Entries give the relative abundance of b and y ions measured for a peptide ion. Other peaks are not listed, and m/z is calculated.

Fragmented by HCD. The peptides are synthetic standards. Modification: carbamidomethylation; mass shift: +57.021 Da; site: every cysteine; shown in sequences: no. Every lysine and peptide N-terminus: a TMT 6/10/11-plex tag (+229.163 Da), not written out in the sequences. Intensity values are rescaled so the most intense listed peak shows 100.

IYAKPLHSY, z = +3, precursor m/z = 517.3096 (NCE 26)
182.081 / 4 y1
269.113 / 13 y2
343.254 / 1 b1
406.172 / 8 y3
467.810 / 37 b4^2
506.318 / 1 b2
516.336 / 3 b5^2
572.878 / 100 b6^2
604.337 / 1 y8^2
616.309 / 6 y5
641.408 / 41 b7^2
684.924 / 1 b8^2

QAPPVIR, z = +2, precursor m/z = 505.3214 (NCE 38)
175.119 / 100 y1
288.203 / 6 y2
358.229 / 56 b1
429.266 / 94 b2
484.324 / 12 y4
526.319 / 15 b3
581.377 / 42 y5
652.414 / 32 y6
722.440 / 47 b5
835.524 / 12 b6

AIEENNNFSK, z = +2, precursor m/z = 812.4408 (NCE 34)
301.207 / 100 b1
376.276 / 52 y1
414.291 / 66 b2
463.308 / 60 y2
543.334 / 56 b3
610.376 / 30 y3
672.377 / 36 b4
724.419 / 20 y4
786.419 / 26 b5
838.462 / 17 y5
900.462 / 30 b6
952.505 / 38 y6
1014.505 / 33 b7
1081.548 / 31 y7
1161.574 / 23 b8
1210.590 / 39 y8
1248.606 / 15 b9
1323.674 / 14 y9

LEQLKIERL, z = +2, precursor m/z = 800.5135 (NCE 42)
288.203 / 68 y2
343.254 / 100 b1
417.246 / 23 y3
444.297 / 36 y5^2
472.297 / 96 b2
500.839 / 7 y6^2
530.330 / 16 y4
535.852 / 53 b5^2
564.869 / 11 y7^2
592.394 / 17 b6^2
600.355 / 79 b3
656.916 / 33 b7^2
713.440 / 53 b4
734.966 / 24 b8^2
887.588 / 32 y5
1000.672 / 21 y6
1070.697 / 14 b5
1128.730 / 35 y7
1257.773 / 59 y8

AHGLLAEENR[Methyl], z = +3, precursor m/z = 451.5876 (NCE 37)
189.135 / 28 y1
219.637 / 81 b2^2
248.147 / 71 b3^2
301.207 / 21 b1
303.178 / 17 y2
304.690 / 20 b4^2
361.232 / 5 b5^2
432.220 / 20 y3
438.266 / 21 b2
495.288 / 100 b3
526.778 / 1 y9^2
561.263 / 31 y4
608.372 / 34 b4
632.300 / 64 y5
721.456 / 2 b5
745.384 / 25 y6
858.468 / 2 y7
915.489 / 2 y8

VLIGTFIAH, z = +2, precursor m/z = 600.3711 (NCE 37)
156.077 / 100 y1
227.114 / 42 y2
329.239 / 16 b1
340.198 / 4 y3
442.323 / 23 b2
555.407 / 19 b3
612.428 / 13 b4
713.476 / 41 b5
860.544 / 42 b6
973.628 / 17 b7
1044.666 / 10 b8

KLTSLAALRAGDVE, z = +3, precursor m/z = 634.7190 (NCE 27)
148.060 / 29 y1
247.129 / 18 y2
294.218 / 29 b1^2
350.760 / 47 b2^2
401.284 / 100 b3^2
444.800 / 59 b4^2
501.342 / 88 b5^2
536.860 / 65 b6^2
572.379 / 59 b7^2
628.921 / 29 b8^2
646.315 / 6 y6
759.400 / 18 y7
828.514 / 12 b12^2
830.437 / 29 y8
878.048 / 24 b13^2
901.474 / 29 y9
1014.558 / 12 y10
1202.638 / 6 y12

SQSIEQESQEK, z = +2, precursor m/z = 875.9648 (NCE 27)
317.202 / 42 b1
376.276 / 100 y1
445.261 / 44 b2
505.318 / 33 y2
532.293 / 40 b3
633.377 / 15 y3
645.377 / 52 b4
720.409 / 68 y4
774.419 / 53 b5
849.452 / 26 y5
902.478 / 33 b6
977.510 / 42 y6
1031.521 / 56 b7
1106.553 / 42 y7
1118.553 / 10 b8
1219.637 / 11 y8
1246.611 / 12 b9
1306.669 / 22 y9
1375.654 / 35 b10